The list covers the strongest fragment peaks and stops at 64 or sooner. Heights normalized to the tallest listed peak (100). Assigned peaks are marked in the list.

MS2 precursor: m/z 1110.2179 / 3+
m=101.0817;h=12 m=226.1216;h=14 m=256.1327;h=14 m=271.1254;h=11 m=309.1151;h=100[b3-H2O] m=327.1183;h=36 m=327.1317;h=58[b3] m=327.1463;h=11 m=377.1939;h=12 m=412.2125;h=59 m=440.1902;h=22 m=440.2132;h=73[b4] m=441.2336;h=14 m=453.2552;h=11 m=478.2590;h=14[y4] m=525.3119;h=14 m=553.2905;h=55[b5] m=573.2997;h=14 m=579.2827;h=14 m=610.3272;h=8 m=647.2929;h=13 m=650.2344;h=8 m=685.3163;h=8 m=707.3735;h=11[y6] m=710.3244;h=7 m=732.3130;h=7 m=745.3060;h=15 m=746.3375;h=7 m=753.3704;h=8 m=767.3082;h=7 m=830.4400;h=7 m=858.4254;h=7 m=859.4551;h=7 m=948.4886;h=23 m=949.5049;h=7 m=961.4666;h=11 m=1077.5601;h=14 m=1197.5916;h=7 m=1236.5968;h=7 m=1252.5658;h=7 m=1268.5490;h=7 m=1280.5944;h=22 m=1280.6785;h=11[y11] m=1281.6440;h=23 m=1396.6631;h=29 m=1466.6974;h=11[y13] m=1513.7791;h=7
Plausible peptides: {"(pyro)-QSQIILPASLFNDPQLNADGFQQLQTTTTR": "tentative"}
Neutral mass: 3327.632 Da

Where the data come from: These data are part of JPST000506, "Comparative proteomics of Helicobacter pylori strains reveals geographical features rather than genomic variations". Sample conditions: organism: Helicobacter pylori. Enzyme used for proteolysis: trypsin.